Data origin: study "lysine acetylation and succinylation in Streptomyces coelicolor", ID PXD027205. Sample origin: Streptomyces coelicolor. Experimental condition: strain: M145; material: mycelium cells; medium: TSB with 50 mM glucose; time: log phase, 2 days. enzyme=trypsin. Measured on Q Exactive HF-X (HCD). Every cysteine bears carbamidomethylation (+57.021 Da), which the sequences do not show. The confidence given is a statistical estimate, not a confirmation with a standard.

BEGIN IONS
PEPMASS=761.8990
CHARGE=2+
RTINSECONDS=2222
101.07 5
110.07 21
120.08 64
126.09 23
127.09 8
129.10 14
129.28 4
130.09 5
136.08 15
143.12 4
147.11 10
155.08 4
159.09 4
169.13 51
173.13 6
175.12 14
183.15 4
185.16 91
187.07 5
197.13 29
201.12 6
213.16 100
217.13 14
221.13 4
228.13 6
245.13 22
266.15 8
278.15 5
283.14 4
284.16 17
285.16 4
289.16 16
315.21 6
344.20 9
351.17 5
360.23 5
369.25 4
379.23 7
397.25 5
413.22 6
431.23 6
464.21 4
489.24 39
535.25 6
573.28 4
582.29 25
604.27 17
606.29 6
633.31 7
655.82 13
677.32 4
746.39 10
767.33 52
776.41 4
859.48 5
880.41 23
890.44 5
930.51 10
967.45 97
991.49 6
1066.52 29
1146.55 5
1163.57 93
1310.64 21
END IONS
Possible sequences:
- IVFPVSIYDAENR: very strong, 99%
Theoretical neutral mass: 1521.7827 Da
Intensity explained: 80%
Bonds covered: 10 of 12
Order not shown by the fragments: I1-V2, A10-E11
Fragment matches: 175.12 y1, 289.16 y2, 489.24 y4, 604.27 y5, 767.33 y6, 880.41 y7, 967.45 y8, 1066.52 y9, 1163.57 y10, 582.29 y10^2, 1310.64 y11, 655.82 y11^2, 213.16 b2, 360.23 b3, 1146.55 y10-NH3, 573.28 y10-H2O^2, 185.16 a2, 169.13 PV-CO internal, 173.13 SI-CO internal, 187.07 DA internal, 197.13 PV internal, 201.12 SI internal, 217.13 FP-CO internal, 245.13 FP internal, 266.15 PVS-H2O internal, 284.16 PVS internal, 344.20 VFP internal, 397.25 PVSI internal, 431.23 FPVS internal, 120.08 Imm-F, 136.08 Imm-Y